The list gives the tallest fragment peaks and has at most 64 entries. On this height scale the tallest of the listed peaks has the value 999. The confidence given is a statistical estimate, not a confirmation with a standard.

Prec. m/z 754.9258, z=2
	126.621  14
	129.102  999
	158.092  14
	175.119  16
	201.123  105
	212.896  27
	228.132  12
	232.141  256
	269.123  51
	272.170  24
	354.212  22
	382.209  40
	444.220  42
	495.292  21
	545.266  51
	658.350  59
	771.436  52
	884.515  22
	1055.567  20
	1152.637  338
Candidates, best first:
#1 DIKPGNLLITPDGR - 0.99
Molecular formula: C66H113N19O21
Error: +0.8 ppm
Explained intensity: 50%
Bond coverage: 9 of 13
Observed mass: 1507.837 Da
Order taken from the database: D1-K3, G5-N6, P11-D12
Matched peaks: y1-NH3 = 158.092, y1 = 175.119, a2 = 201.123, int. NL = 228.132, y2 = 232.141, int. PGN = 269.123, int. PGNL = 382.209, y4 = 444.220, int. PGNLL = 495.292, y5 = 545.266, y6 = 658.350, y7 = 771.436, y8 = 884.515, y10 = 1055.567, y11 = 1152.637

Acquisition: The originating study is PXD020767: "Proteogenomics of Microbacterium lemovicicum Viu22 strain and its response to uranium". Sample source (organism): Microbacterium sp. LEw-1055. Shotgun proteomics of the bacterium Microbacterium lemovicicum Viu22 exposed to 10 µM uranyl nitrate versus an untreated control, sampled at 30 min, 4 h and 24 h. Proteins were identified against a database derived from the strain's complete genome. The digesting enzyme was trypsin. The peptides were measured on Q Exactive HF.